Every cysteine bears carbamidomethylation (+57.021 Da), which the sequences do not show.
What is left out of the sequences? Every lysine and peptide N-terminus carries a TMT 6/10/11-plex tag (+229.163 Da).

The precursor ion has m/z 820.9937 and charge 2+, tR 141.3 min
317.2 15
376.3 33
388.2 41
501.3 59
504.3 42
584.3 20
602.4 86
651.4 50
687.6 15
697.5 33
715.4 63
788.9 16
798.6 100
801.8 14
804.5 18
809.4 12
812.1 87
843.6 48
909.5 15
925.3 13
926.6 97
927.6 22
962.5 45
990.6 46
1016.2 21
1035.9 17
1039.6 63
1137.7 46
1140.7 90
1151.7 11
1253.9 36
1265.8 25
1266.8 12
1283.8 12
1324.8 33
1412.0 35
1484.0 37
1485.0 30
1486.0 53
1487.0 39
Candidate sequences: {"SALTIQFFQK": 0.99}
Modifications: only the fixed ones
Theoretical neutral mass: 1639.9703 Da
Error: +1.5 ppm
Matched intensity: 75%
Cleavages seen: 9 of 9
Protein match: Ras-related protein M-Ras (MRAS, O14807)
Protein positions: 27-36
Observed mass: 1639.973 Da
Peaks accounted for:
317.2 15 b1
376.3 33 y1
388.2 41 b2
501.3 59 b3
504.3 42 y2
584.3 20 b4-18
602.4 86 b4
651.4 50 y3
687.6 15 n/a
697.5 33 b5-18
715.4 63 b5
788.9 16 n/a
798.6 100 y4
801.8 14 n/a
804.5 18 n/a
809.4 12 n/a
812.1 87 parent-18(2+)
843.6 48 b6
909.5 15 y5-17
925.3 13 n/a
926.6 97 y5
927.6 22 y5 iso1
962.5 45 n/a
990.6 46 b7
1016.2 21 n/a
1035.9 17 n/a
1039.6 63 y6
1137.7 46 b8
1140.7 90 y7
1151.7 11 n/a
1253.9 36 y8
1265.8 25 b9
1266.8 12 b9 iso1
1283.8 12 n/a
1324.8 33 y9
1412.0 35 n/a
1484.0 37 n/a
1485.0 30 n/a
1486.0 53 n/a
1487.0 39 n/a

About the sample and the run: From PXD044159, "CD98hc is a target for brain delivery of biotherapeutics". Sample source (organism): Homo sapiens. The peptides come from proteins digested with trypsin. The peptide ions were fragmented by CID; the mass spectrometer was Orbitrap Fusion. Fragment m/z values are accurate only to about 0.5.